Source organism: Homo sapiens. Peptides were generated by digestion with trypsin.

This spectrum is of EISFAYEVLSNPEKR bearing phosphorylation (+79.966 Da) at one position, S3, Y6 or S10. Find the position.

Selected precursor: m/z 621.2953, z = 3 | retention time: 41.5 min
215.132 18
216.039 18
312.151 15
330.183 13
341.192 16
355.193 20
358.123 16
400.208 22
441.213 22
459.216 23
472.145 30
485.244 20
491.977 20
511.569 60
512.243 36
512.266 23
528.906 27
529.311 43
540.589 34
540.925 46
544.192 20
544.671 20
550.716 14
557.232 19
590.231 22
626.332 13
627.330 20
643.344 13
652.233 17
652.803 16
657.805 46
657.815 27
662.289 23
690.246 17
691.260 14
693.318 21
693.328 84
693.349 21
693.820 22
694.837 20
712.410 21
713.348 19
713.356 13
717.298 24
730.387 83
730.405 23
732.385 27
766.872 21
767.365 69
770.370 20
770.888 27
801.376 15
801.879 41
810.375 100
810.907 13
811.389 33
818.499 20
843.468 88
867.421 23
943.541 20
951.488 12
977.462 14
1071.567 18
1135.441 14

Y6 carries the modification: EISFAY[Phospho]EVLSNPEKR. Putting the modification on Y6 matches y10^2 at 657.805 and y12^2 at 766.872; putting it on S3 does not. Y6 accounts for y6 at 730.387, y7 at 843.468 and y9 at 1071.567, which S10 cannot do.

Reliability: 99%
Peak annotations:
- y13^2, 810.375
- y7, 843.468
- y11^2, 693.328
- y6, 730.387
- y10^2, 657.805
- y13^3+i, 540.925
- y4, 529.311
- y13-NH3^2, 801.879
- y13^3, 540.589
- internal Y[Phospho]EV, 472.145
- b4-H2O, 459.216
- y12^2, 766.872
- y9, 1071.567
- y13-H2O^2, 801.376
- b3-H2O, 312.151
- y5, 643.344
- y6-NH3, 713.356
- y5-NH3, 626.332